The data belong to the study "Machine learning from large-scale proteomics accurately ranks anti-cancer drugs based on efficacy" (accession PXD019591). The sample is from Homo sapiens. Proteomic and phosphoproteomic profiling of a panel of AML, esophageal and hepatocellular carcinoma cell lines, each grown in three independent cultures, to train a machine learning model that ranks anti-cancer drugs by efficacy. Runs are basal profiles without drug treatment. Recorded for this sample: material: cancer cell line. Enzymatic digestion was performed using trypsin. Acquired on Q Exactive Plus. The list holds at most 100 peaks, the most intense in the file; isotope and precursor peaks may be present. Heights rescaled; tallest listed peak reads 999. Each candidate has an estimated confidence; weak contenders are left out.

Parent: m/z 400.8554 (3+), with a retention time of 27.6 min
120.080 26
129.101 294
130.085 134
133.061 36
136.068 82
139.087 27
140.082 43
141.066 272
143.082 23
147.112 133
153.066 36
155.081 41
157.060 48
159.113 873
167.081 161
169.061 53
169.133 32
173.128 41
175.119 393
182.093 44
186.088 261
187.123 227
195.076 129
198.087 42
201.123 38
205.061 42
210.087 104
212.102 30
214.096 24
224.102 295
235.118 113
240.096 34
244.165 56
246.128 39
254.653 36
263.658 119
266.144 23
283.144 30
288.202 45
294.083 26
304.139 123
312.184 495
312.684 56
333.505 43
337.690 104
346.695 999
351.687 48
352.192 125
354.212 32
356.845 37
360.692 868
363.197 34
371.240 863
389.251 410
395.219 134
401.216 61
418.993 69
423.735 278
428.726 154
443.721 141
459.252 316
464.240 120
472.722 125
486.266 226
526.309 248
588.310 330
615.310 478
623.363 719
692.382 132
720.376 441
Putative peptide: NAAGPS(+79.97)PHTLR 0.99
Mods: phosphorylation on S6
Chemical formula: C47H78N17O18P
Matched intensity: 46%
Bonds covered: 7 of 10
Neutral mass: 1199.544 Da
Peptide ends: one end was not made by the enzyme
Order not shown by the fragments: N1-A2, G4-S6
What each peak is:
internal AA 143.082
internal GP 155.081
b2-NH3 169.061
y1 175.119
b2 186.088
internal PH 235.118
b3-NH3 240.096
y4-H2O++ 254.653
y4++ 263.658
y2 288.202
y5++ 312.184
y5++ isotope 312.684
y6-H3PO4++ 346.695
y3-H2O 371.240
y3 389.251
y7-H3PO4++ 395.219
y8-H3PO4++ 423.735
y9-H3PO4++ 459.252
y8++ 472.722
y4 526.309
y5 623.363
y6-H3PO4 692.382